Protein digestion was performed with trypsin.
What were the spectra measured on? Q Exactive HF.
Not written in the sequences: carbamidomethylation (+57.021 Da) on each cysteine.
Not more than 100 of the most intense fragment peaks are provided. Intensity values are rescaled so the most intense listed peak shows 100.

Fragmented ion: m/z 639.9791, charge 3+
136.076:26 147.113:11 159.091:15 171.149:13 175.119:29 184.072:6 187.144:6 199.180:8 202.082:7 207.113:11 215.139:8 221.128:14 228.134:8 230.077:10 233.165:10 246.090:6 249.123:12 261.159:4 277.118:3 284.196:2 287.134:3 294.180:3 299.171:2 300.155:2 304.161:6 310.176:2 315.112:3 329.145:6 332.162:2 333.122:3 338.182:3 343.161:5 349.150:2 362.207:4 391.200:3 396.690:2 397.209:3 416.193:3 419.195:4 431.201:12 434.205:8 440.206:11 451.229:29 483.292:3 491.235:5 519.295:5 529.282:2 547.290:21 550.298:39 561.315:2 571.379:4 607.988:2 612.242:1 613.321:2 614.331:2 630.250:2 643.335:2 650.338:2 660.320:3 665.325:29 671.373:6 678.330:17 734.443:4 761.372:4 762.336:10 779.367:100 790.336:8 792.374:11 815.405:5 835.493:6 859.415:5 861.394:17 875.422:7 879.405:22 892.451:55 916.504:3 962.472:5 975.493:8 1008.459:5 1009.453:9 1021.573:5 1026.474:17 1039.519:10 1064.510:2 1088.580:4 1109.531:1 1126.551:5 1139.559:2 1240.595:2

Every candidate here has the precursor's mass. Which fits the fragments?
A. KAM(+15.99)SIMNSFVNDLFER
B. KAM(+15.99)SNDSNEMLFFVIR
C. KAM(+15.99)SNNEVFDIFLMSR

A - KAM(+15.99)SIMNSFVNDLFER.

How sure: 0.99
Peaks accounted for:
  175.119 y1
  287.134 y2-NH3
  304.161 y2
  315.112 internal MNS-H2O
  329.145 internal VND
  332.162 internal SIM
  333.122 internal MNS
  343.161 internal NDL
  349.150 internal NSF
  396.690 b7^2+
  416.193 b4-H2O
  419.195 internal AM(+15.99)SI
  431.201 b8-H2O^2+
  434.205 b4
  440.206 b8^2+
  451.229 y3
  483.292 b5-CH4SO
  519.295 a5
  529.282 b5-H2O
  547.290 b5
  614.331 b6-CH4SO
  650.338 a6
  660.320 b6-H2O
  678.330 b6
  792.374 b7
  815.405 b8-CH4SO
  861.394 b8-H2O
  875.422 y7-NH3
  879.405 b8
  892.451 y7
  962.472 b9-CH4SO
  1008.459 b9-H2O
  1009.453 b9-NH3
  1026.474 b9
  1039.519 y8
  1109.531 y9-NH3
  1126.551 y9
  1240.595 y10